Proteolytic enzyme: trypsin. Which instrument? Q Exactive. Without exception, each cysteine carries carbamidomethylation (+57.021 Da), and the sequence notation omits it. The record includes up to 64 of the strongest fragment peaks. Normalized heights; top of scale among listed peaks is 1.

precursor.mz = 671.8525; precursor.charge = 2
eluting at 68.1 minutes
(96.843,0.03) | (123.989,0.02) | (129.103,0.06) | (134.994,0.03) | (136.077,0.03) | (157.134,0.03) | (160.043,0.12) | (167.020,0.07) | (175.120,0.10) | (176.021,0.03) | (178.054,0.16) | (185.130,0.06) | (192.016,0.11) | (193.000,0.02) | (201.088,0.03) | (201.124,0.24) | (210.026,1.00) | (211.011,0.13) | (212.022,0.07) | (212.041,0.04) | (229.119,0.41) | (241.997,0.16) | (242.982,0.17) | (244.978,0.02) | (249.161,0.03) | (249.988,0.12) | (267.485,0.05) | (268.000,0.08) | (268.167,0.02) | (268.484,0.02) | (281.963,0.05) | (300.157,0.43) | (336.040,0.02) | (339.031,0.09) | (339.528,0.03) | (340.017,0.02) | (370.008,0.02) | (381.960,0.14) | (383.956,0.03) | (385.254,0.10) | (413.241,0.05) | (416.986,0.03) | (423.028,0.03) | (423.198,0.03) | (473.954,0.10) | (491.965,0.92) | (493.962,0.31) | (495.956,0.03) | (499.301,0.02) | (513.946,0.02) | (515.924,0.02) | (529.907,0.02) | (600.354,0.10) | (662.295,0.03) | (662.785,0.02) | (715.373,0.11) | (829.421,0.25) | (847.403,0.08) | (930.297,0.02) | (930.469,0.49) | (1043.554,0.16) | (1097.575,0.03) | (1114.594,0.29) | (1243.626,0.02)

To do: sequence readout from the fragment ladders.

The neutral mass is 1341.690 Da for the 2+ precursor at m/z 671.8525.

Reading the y ions from the C-terminus, with water plus a proton (19.018) as the start:
y1 175.120: +156.102 = R
y3 385.254: +210.134 = a mass that would fit L/I + P
y4 499.301: +114.047 = N
y5 600.354: +101.053 = T
y6 715.373: +115.019 = D
y7 829.421: +114.048 = N
y8 930.469: +101.048 = T
y9 1043.554: +113.085 = L/I
y10 1114.594: +71.040 = A
y11 1243.626: +129.032 = E
Between the last y ion and the whole peptide (MH+): 99.07 = V

b fragments, read from the N-terminus, starting with one proton (1.007):
b2 229.119: +228.112 = a mass that would fit D + L/I, or E + V, or M + P
b3 300.157: +71.038 = A
b4 413.241: +113.084 = L/I

The steps fix VEALTNDTN(210.134 Da)R, where a mass stands for residues that they leave open. I and L are not distinguished.

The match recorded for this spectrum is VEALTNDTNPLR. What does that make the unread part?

210.134 = PL (calculated 210.137)
Peptide mass: 1341.689 Da (calculated).

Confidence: confident, 99%
Peak identities: 175.120 (y1+) | 385.254 (y3+) | 499.301 (y4+) | 600.354 (y5+) | 715.373 (y6+) | 829.421 (y7+) | 930.469 (y8+) | 1043.554 (y9+) | 1114.594 (y10+) | 1243.626 (y11+) | 229.119 (b2+) | 300.157 (b3+) | 413.241 (b4+) | 201.124 (a2+)